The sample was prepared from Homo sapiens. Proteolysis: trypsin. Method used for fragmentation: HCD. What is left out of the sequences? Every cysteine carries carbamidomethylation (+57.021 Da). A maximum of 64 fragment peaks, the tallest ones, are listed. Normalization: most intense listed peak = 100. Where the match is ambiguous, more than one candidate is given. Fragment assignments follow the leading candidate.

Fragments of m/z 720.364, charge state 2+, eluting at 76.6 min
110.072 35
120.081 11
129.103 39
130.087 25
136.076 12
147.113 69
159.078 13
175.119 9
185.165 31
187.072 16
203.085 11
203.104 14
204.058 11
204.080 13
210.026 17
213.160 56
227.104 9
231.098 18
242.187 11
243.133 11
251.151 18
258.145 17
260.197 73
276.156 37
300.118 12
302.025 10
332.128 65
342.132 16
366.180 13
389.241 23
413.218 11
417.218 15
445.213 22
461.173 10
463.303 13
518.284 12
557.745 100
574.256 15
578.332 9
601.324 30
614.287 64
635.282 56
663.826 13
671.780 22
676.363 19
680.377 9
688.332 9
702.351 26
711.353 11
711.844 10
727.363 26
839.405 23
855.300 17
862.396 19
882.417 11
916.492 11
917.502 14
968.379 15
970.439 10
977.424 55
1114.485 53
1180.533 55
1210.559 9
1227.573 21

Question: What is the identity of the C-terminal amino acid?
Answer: Lysine, i.e. K.

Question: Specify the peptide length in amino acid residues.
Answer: A total of 12 residues.

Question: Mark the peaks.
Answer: 147.113 y(1) +K | 260.197 y(2) +I | 601.324 y(5) +PED | 862.396 y(7) +CT | 977.424 y(8) +D | 1114.485 y(9) +H | 557.745 y(9)^2 | 1227.573 y(10) +I | 614.287 y(10)^2 | 663.826 y(11)^2 +V | 213.160 b(2) +LV | 463.303 b(4) +IH | 578.332 b(5) +D | 839.405 b(7) +CT | 1180.533 b(10) +PED | 129.103 y(1)-18 | 130.087 y(1)-17 | 242.187 y(2)-18 | 185.165 a(2) | 711.353 parent-18^2 | 711.844 parent-17^2 | 227.104 int(PE) | 251.151 int(IH) | 342.132 int(PED) | 366.180 int(IHD) | 110.072 H immonium

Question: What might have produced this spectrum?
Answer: LVIHDCTPEDIK [firm, 99%]

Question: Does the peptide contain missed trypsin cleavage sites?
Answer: The peptide contains none.